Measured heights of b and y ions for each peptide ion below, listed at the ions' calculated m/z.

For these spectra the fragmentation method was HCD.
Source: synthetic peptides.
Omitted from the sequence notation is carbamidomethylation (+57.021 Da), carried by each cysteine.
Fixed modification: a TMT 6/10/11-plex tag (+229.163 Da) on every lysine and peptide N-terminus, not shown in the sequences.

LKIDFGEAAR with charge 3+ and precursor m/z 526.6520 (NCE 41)
(464.815,100) b4++; (650.326,92) y6; (175.119,78) y1; (631.381,62) b7++; (566.860,38) b6++; (317.193,37) y3; (343.254,21) b1; (350.760,21) b2++; (618.351,15) y9++; (666.900,15) b8++
(765.353,15) y7; (503.257,14) y5; (538.349,13) b5++; (702.419,10) b9++; (878.437,10) y8; (407.302,8) b3++; (246.156,6) y2; (446.236,3) y4; (700.512,2) b2; (928.623,2) b4

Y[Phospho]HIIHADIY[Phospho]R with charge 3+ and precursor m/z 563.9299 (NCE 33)
(427.681,100) y6++; (717.297,66) y5; (836.427,41) b4; (610.259,40) b2; (723.343,39) b3; (854.356,32) y6; (487.247,31) b5++; (646.260,30) y4; (362.175,23) b3++; (531.233,16) y3
(484.223,15) y7++; (580.279,15) b7++; (305.633,13) b2++; (418.717,11) b4++; (175.119,9) y1; (522.765,8) b6++; (418.149,6) y2; (967.440,5) y7; (540.766,3) y8++

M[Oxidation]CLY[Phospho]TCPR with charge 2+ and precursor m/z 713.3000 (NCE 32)
(272.172,100) y2; (175.119,46) y1; (377.206,34) b1; (1049.394,26) y7; (432.202,19) y3; (650.320,19) b3; (776.280,17) y5; (889.364,17) y6; (533.250,14) y4; (537.236,13) b2
(1154.428,13) b6; (893.350,8) b4; (994.398,8) b5

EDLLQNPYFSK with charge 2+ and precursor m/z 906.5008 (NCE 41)
(474.240,100) b2; (587.324,44) b3; (700.408,28) b4; (870.492,24) y5; (463.308,21) y2; (828.466,17) b5; (610.376,16) y3; (376.276,15) y1; (359.213,14) b1; (942.509,13) b6
(773.440,5) y4; (984.535,5) y6; (1039.562,1) b7; (1112.594,1) y7; (1202.625,1) b8

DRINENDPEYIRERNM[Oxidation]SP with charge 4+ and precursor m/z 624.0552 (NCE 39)
(543.773,100) b7++; (116.071,14) y1; (656.820,11) b9++; (486.259,7) b6++; (704.338,7) y11++; (251.153,5) b2++; (203.103,4) y2; (345.197,4) b1; (429.238,4) b5++; (592.299,4) b8++
(591.290,3) y9++; (364.716,2) b4++; (738.352,2) b10++; (582.299,1) b12+++; (625.313,1) b13+++; (655.812,1) y10++; (1086.538,1) b7

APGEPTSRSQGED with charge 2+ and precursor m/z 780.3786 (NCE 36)
(301.207,100) b1; (1259.550,78) y12; (584.324,45) b4; (976.433,44) y9; (713.860,23) b12++; (513.282,11) b8++; (630.279,9) y12++; (1162.497,6) y11; (455.282,4) b3; (556.799,4) b9++
(620.828,4) b10++; (778.333,4) y7; (649.339,3) b11++; (782.425,3) b6; (1105.476,3) y10

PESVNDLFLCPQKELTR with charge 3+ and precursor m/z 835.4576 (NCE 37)
(871.436,100) b6; (543.298,31) b3; (1100.662,30) y7; (984.520,29) b7; (456.266,24) b2; (642.366,22) b4; (175.119,19) y1; (1260.693,16) y8; (1131.588,14) b8; (756.409,12) b5
(389.251,11) y3; (1373.777,11) y9; (550.835,8) y7++; (1520.846,8) y10; (1244.672,7) b9; (817.469,6) y11++; (276.167,4) y2; (518.293,4) y4; (630.850,4) y8++; (1633.930,4) y11
(687.392,3) y9++; (875.551,3) y5; (1003.610,3) y6; (760.926,2) y10++; (1165.627,2) b16++; (1404.703,2) b10; (1748.957,2) y12; (1863.000,2) y13; (327.223,1) b1; (932.003,1) y13++
(1025.054,1) y15++

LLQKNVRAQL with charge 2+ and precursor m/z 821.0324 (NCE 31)
(755.485,100) b9++; (655.937,91) b7++; (343.254,55) b1; (1298.811,47) y9; (456.338,36) b2; (1185.727,33) y8; (691.456,28) b8++; (1057.668,27) y7; (487.299,23) y4; (584.397,20) b3
(649.909,18) y9++; (586.367,15) y5; (593.367,13) y8++; (700.410,13) y6; (577.887,8) b6++; (941.655,8) b4